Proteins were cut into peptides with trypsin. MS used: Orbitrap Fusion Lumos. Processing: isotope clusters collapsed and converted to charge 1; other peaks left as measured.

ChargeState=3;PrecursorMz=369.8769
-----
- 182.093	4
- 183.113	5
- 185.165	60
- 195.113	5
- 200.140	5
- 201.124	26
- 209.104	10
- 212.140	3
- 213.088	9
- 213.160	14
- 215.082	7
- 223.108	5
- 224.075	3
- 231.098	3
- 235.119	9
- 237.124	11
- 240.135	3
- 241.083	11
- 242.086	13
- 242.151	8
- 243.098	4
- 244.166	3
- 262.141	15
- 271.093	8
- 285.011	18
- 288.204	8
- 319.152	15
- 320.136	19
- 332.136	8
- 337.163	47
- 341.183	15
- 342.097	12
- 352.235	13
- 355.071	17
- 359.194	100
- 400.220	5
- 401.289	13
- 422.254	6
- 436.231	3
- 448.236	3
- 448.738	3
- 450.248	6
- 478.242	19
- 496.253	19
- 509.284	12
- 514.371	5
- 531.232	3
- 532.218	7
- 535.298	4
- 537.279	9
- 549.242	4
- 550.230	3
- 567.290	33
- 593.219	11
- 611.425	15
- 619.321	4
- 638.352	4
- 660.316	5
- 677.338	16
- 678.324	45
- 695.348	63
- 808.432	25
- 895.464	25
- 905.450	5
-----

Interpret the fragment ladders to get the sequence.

Precursor m/z = 369.8769, charge = 3+, neutral mass = 1106.609 Da.

y series (read from the C-terminus; start 19.018, water plus a proton):
y2 262.141: +243.123 = maybe D + K, or R + S; order not shown
y3 359.194: +97.053 = P
y4 496.253: +137.059 = H
y5 567.290: +71.037 = A
y6 695.348: +128.058 = Q
y7 808.432: +113.084 = L/I
y8 895.464: +87.032 = S
MH+ - last y ion: 212.15 = maybe L/I + V; order not shown

Sequence with mass gaps: <gap 212.15>SLQAHP<gap 243.123>. Mass does not tell L from I, so L stands for either.

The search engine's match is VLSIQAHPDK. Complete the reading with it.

- VL: calculated 212.152, observed 212.15
- DK: calculated 243.122, observed 243.123
Whole peptide: calculated 1106.608 Da, measured 1106.609.

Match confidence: 99%
What each peak is: 183.113 is int. LS-18; 185.165 is a2; 201.124 is int. LS; 209.104 is int. AH; 213.088 is int. PD; 213.160 is b2; 235.119 is int. HP; 242.151 is int. IQ; 262.141 is y2; 337.163 is int. QAH; 341.183 is y3-18; 359.194 is y3; 400.220 is int. SIQA; 448.236 is y8^2; 448.738 is y8^2 M+1; 450.248 is int. IQAH; 478.242 is y4-18; 496.253 is y4; 567.290 is y5; 677.338 is y6-18; 678.324 is y6-17; 695.348 is y6; 808.432 is y7; 895.464 is y8